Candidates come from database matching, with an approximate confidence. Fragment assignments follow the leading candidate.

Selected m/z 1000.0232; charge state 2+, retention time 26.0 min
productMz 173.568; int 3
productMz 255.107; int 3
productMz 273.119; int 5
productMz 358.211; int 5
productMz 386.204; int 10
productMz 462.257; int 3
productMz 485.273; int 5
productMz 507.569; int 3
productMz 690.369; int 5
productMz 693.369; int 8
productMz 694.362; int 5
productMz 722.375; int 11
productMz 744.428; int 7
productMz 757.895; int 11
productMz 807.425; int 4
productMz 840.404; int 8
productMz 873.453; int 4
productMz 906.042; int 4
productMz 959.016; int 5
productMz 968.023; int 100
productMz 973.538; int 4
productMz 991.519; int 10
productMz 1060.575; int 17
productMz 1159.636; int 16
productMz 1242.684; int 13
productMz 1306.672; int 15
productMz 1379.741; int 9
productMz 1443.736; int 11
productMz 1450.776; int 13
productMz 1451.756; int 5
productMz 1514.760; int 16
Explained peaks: [(744.428, "y8"), (973.538, "y10"), (1060.575, "y11"), (1159.636, "y12"), (1306.672, "y13"), (1443.736, "y14"), (722.375, "y14^2"), (1514.760, "y15"), (757.895, "y15^2"), (807.425, "y16^2"), (273.119, "b3"), (386.204, "b4"), (485.273, "b5"), (693.369, "b7"), (840.404, "b8"), (1242.684, "y13-CH4SO"), (1379.741, "y14-CH4SO"), (690.369, "y14-CH4SO^2"), (1450.776, "y15-CH4SO"), (255.107, "b3-H2O"), (358.211, "a4"), (968.023, "precursor-CH4SO^2"), (991.519, "precursor-NH3^2")]
Call: SANLVAHM[Oxidation]VSTQGAAGSIIR (confidence 90%)
Mods: oxidation on M8; Calculated monoisotopic mass: 1998.0317 Da; Precursor error: +0.1 ppm; Matched intensity: 91%; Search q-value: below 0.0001; Source protein: DUF4232 domain-containing protein (FEAC_03240, A0A0D8FYV9); Residues: 73-92

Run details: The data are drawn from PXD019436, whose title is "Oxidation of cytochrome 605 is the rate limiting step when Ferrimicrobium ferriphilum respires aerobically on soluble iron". In terms of species, the sample is from Ferrimicrobium acidiphilum DSM 19497. Digestion: trypsin. Recorded with HCD fragmentation (instrument: Orbitrap Fusion).